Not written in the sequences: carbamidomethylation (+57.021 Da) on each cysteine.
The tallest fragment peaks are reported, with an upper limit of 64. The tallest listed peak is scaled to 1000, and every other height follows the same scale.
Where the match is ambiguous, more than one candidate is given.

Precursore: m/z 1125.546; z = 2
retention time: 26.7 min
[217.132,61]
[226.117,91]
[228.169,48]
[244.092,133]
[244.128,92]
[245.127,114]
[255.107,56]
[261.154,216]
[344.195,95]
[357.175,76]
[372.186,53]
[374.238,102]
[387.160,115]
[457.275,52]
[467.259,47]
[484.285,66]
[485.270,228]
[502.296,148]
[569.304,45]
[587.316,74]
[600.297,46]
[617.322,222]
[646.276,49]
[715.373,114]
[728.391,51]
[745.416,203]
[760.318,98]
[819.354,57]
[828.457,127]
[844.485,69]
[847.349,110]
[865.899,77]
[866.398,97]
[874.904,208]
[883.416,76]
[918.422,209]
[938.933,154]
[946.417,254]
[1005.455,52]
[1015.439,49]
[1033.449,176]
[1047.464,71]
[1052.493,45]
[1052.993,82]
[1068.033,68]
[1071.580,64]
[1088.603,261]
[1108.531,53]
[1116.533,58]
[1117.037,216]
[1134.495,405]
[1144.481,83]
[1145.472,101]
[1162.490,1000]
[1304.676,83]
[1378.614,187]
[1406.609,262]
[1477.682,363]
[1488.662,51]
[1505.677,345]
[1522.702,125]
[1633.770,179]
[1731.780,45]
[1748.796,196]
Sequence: DRDSATNSVSEPFVKDQINK (confidence 0.99)
Mods: none; Chemical formula: C94H152N28O36; Intensity explained: 92%; Cleavages seen: 15 of 19; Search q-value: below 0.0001; Taxon: Flavobacterium johnsoniae; Neutral mass: 2249.077 Da; Order not fixed by the main ion series: R2-D3, S4-T6, P12-F13
Peak identities: PF-CO internal (217.132) | VK internal (228.169) | DQ internal (244.092) | y2-NH3 (244.128) | PF internal (245.127) | b2-NH3 (255.107) | y2 (261.154) | PFV internal (344.195) | DQI internal (357.175) | KDQ internal (372.186) | y3 (374.238) | b3 (387.160) | y4-H2O (484.285) | y4-NH3 (485.270) | y4 (502.296) | PFVKD internal (587.316) | y5-NH3 (600.297) | y5 (617.322) | b6 (646.276) | PFVKDQ internal (715.373) | y6-NH3 (728.391) | y6 (745.416) | b7 (760.318) | a8 (819.354) | y7 (844.485) | b8 (847.349) | b16-H2O(2+) (865.899) | b16-H2O(2+) 13C (866.398) | b16(2+) (874.904) | a9 (918.422) | b17(2+) (938.933) | b9 (946.417) | a10 (1005.455) | b10-H2O (1015.439) | b10 (1033.449) | b19(2+) (1052.493) | b19(2+) 13C (1052.993) | y19(2+) (1068.033) | y9-NH3 (1071.580) | y9 (1088.603) | prec-H2O(2+) (1116.533) | prec-NH3(2+) (1117.037) | a11 (1134.495) | b11-H2O (1144.481) | b11-NH3 (1145.472) | b11 (1162.490) | y11 (1304.676) | a13 (1378.614) | b13 (1406.609) | a14 (1477.682) | b14-NH3 (1488.662) | b14 (1505.677) | b15 (1633.770) | b16-NH3 (1731.780) | b16 (1748.796)

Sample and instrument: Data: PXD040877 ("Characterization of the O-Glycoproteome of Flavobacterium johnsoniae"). Material from Flavobacterium johnsoniae UW101 was analysed. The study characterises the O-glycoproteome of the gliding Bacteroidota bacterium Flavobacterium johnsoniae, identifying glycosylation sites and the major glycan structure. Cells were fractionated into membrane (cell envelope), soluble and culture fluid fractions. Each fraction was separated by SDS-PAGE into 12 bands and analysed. Conditions of this sample: strain: UW101; material: soluble fraction; extract: SDS-PAGE gel bands, trypsin digest. The digest was prepared with trypsin. The instrument was Orbitrap Fusion Lumos.